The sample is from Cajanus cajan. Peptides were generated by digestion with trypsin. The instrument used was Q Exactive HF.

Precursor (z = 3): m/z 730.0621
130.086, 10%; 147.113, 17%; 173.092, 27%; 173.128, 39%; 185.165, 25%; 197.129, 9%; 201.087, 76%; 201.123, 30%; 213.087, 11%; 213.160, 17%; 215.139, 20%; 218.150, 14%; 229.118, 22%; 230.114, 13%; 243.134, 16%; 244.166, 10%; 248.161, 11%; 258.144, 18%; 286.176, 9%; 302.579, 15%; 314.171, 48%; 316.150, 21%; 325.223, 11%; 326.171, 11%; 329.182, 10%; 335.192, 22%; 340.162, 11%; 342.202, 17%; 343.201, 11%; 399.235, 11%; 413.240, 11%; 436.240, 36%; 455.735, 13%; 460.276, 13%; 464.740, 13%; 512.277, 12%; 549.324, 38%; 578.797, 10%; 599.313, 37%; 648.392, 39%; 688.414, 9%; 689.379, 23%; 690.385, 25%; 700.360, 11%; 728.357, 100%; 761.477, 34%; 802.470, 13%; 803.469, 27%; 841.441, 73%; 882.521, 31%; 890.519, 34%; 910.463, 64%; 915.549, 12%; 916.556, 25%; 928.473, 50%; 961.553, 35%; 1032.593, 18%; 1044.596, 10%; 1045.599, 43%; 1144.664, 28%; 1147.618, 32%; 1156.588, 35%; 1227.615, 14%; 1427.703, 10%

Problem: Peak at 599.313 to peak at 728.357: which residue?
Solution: Spacing 129.044 -> glutamate (E), residue mass 129.043.

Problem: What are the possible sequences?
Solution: RIEAEELSLDAAELVITSTK (99%)

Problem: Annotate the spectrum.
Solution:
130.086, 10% [y1-NH3]; 147.113, 17% [y1]; 173.092, 27% [EA-CO internal]; 173.128, 39% [LS-CO internal]; 185.165, 25% [LV-CO internal]; 197.129, 9% [IT-H2O internal]; 201.087, 76% [EA internal]; 201.123, 30% [LS internal]; 213.087, 11% [unknown]; 213.160, 17% [LV internal]; 215.139, 20% [IT internal]; 218.150, 14% [unknown]; 229.118, 22% [LD internal]; 230.114, 13% [unknown]; 243.134, 16% [IE internal]; 244.166, 10% [unknown]; 248.161, 11% [y2]; 258.144, 18% [unknown]; 286.176, 9% [unknown]; 302.579, 15% [unknown]; 314.171, 48% [IEA internal]; 316.150, 21% [SLD internal]; 325.223, 11% [unknown]; 326.171, 11% [unknown]; 329.182, 10% [unknown]; 335.192, 22% [y3]; 340.162, 11% [unknown]; 342.202, 17% [ELV internal]; 343.201, 11% [unknown]; 399.235, 11% [b3]; 413.240, 11% [AELV internal]; 436.240, 36% [y4]; 455.735, 13% [b8-H2O++]; 460.276, 13% [unknown]; 464.740, 13% [b8++]; 512.277, 12% [b9-H2O++]; 549.324, 38% [y5]; 578.797, 10% [b10++]; 599.313, 37% [b5]; 648.392, 39% [y6]; 688.414, 9% [unknown]; 689.379, 23% [unknown]; 690.385, 25% [unknown]; 700.360, 11% [a6]; 728.357, 100% [b6]; 761.477, 34% [y7]; 802.470, 13% [unknown]; 803.469, 27% [unknown]; 841.441, 73% [b7]; 882.521, 31% [unknown]; 890.519, 34% [y8]; 910.463, 64% [b8-H2O]; 915.549, 12% [unknown]; 916.556, 25% [unknown]; 928.473, 50% [b8]; 961.553, 35% [y9]; 1032.593, 18% [y10]; 1044.596, 10% [unknown]; 1045.599, 43% [unknown]; 1144.664, 28% [unknown]; 1147.618, 32% [y11]; 1156.588, 35% [b10]; 1227.615, 14% [b11]; 1427.703, 10% [b13]

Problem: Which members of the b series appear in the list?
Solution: b3, b5, b6, b7, b8, b10, b11 and b13.